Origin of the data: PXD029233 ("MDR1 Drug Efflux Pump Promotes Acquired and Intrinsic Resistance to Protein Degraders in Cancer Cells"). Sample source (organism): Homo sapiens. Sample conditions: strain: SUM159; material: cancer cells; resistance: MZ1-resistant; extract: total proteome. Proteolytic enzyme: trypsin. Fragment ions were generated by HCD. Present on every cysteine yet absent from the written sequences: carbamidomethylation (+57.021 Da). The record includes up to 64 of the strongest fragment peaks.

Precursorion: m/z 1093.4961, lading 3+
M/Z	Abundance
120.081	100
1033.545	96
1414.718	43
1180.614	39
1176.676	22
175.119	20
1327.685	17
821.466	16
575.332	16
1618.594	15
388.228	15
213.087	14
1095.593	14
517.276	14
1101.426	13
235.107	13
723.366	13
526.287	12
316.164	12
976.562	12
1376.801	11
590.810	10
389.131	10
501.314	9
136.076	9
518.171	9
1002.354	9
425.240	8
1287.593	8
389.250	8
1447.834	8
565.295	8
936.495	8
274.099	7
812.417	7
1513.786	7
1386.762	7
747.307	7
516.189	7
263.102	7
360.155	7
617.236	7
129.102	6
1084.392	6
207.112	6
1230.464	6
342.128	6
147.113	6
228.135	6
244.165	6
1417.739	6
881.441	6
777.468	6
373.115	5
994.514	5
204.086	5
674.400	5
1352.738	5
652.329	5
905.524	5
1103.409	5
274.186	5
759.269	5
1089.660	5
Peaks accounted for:
175.119: y(1)
389.250: y(3)
575.332: y(4)
674.400: y(5)
821.466: y(6)
936.495: y(7)
1033.545: y(8)
517.276: y(8)²⁺
1180.614: y(9)
590.810: y(9)²⁺
1327.685: y(10)
1414.718: y(11)
1513.786: y(12)
516.189: b(5)
759.269: b(7)
1002.354: b(9)
1101.426: b(10)
1230.464: b(11)
1618.594: b(15)
1084.392: b(10)-NH3
207.112: int SF-CO
213.087: int PD
235.107: int SF
263.102: int DF
342.128: int PDE
360.155: int FPD
389.131: int DSAD
120.081: imm F
Sequences that fit:
1. SSPDENENEVEDSADFVSFFPDFVWTLR (confidence 0.90)
PTMs: none | Calculated mass: 3277.4364 Da | Explained intensity: 64% | Backbone bonds with an ion: 17 of 27 | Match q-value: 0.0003 | Protein: Guanylate-binding protein 1 (GBP1, P32455) | Residues the ladder does not order: S1-E5, N6-E7, N8-E9, D12-D15, T26-L27